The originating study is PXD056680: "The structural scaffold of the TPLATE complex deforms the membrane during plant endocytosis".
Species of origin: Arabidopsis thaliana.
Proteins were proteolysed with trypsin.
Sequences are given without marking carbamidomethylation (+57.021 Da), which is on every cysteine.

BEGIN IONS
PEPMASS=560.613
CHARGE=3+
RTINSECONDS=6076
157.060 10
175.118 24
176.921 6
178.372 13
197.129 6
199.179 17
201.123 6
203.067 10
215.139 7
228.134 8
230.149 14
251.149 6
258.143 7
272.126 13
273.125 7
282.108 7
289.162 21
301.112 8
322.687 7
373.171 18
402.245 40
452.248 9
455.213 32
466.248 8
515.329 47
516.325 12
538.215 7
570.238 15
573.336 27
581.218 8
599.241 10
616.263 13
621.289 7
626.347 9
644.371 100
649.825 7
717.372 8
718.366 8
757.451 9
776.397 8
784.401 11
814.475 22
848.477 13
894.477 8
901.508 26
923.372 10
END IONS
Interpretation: SDNLDAYSGIELLNR
ID confidence: very high
Mods: none
Theoretical neutral mass: 1678.8162 Da
Backbone bonds with an ion: 9 of 14
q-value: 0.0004
Labelled peaks: {"y1": 175.12, "b2": 203.07, "int(NL)": 228.13, "int(SGI)": 258.14, "y2": 289.16, "y5(2+)": 322.69, "y3": 402.25, "y4": 515.33, "y5": 644.37, "y6": 757.45, "y7": 814.48, "y8": 901.51, "b9": 923.37}